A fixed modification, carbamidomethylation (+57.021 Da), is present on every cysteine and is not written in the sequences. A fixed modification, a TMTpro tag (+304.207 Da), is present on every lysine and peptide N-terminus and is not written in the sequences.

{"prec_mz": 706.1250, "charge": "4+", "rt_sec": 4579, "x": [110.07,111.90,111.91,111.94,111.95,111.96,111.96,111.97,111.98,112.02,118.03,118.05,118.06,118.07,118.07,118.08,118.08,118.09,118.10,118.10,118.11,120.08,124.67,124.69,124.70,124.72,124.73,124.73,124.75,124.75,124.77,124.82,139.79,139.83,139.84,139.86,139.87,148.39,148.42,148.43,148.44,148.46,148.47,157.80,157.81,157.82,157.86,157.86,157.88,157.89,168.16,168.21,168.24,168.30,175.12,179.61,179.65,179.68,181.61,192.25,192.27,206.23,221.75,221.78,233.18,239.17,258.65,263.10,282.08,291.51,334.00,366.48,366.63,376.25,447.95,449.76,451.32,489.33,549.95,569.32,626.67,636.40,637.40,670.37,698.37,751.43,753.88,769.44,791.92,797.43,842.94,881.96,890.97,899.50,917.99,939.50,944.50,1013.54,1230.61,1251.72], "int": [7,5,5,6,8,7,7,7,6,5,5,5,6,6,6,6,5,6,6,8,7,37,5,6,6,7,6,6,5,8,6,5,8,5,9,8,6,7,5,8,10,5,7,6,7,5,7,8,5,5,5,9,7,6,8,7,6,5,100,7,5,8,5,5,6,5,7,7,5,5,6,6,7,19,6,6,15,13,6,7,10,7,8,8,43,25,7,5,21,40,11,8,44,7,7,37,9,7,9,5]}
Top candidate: YTEVFPPTPVRPAFSFYETLR
Est. probability: 90%
Chemical formula: C129[13C]7H198N28[15N]2O35
Calculated monoisotopic mass: 2820.4811 Da
Mass error: -3.6 ppm
Bonds covered: 8 of 20
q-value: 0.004
Source protein: Nucleolar protein 6 (NOL6, Q9H6R4)
Residues: 695-715
Assignments:
immonium F: 120.08
y1: 175.12
b2: 569.32
y16+++: 626.67
a3: 670.37
b3: 698.37
a4: 769.44
y13++: 791.92
b4: 797.43
y15-H2O++: 881.96
y15++: 890.97
y16++: 939.50
b5: 944.50
y10: 1230.61

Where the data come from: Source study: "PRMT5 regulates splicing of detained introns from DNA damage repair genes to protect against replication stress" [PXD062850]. Taxon: Homo sapiens. Protease for the digest: trypsin. Measured on Orbitrap Eclipse (HCD).